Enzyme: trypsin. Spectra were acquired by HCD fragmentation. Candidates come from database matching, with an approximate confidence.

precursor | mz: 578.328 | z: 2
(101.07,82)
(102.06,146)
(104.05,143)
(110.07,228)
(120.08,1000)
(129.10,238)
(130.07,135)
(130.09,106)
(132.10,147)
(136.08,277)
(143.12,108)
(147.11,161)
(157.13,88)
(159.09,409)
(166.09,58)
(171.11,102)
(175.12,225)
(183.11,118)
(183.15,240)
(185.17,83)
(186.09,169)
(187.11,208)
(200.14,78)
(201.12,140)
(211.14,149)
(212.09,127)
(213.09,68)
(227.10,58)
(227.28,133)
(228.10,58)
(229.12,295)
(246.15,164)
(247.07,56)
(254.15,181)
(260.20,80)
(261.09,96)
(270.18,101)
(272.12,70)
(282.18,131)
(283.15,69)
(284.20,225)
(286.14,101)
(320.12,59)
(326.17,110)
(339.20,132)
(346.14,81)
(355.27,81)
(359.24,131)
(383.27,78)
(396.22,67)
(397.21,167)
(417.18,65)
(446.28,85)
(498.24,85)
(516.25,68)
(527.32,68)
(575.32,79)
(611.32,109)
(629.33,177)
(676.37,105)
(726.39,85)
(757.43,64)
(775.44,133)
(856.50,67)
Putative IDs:
1) LGIVMDPIANI (almost certain, 99%)
Modifications: none; Theoretical neutral mass: 1154.6369 Da; Cleavages seen: 7 of 10; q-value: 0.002; Neutral mass: 1154.641 Da; Order not shown by the fragments: L1-G2, M5-D6, I8-A9
Interpreted peaks:
229.12	y(2)-NH3
284.20	b(3)
629.33	b(6)
246.15	y(2)
132.10	y(1)
104.05	imm. M
611.32	b(6)-H2O
143.12	a(2)
171.11	b(2)
726.39	b(7)
355.27	a(4)
383.27	b(4)
527.32	y(5)